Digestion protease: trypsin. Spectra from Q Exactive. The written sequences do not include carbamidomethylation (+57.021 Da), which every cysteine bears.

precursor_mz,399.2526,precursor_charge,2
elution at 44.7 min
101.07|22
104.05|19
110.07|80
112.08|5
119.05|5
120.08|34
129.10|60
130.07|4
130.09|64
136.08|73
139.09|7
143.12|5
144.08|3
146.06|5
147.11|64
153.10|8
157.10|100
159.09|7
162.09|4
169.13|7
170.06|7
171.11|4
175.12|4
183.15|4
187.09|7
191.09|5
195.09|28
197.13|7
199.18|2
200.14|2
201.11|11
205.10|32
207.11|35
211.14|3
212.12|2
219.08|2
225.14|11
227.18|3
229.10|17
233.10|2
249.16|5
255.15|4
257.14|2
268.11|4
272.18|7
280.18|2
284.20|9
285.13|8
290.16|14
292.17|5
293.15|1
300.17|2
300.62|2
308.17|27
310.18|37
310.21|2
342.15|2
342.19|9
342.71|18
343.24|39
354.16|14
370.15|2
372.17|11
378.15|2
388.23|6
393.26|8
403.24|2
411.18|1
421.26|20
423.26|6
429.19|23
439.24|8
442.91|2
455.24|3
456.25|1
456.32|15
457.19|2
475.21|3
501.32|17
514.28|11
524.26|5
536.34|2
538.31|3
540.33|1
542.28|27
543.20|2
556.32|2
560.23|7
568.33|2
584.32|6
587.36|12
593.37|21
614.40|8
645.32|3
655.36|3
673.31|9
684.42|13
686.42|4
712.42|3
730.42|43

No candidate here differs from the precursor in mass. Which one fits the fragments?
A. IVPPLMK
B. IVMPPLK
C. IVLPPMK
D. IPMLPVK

Answer: D

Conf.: 99%
Labelled peaks: Imm-M (104.05), y1-18 (129.10), y1-17 (130.09), y1 (147.11), a2 (183.15), b2 (211.14), b3 (342.19), y6^2 (342.71), y3 (343.24), internal-PMLP (439.24), y4 (456.32), internal-PMLPV (538.31), y5 (587.36), y6 (684.42)
Probable co-eluting peptide: TMSFHGLIYK (3+, m/z 399.54): b2 (233.10), y2 (310.18), y3 (423.26), y4 (536.34), y5 (593.37), y6 (730.42)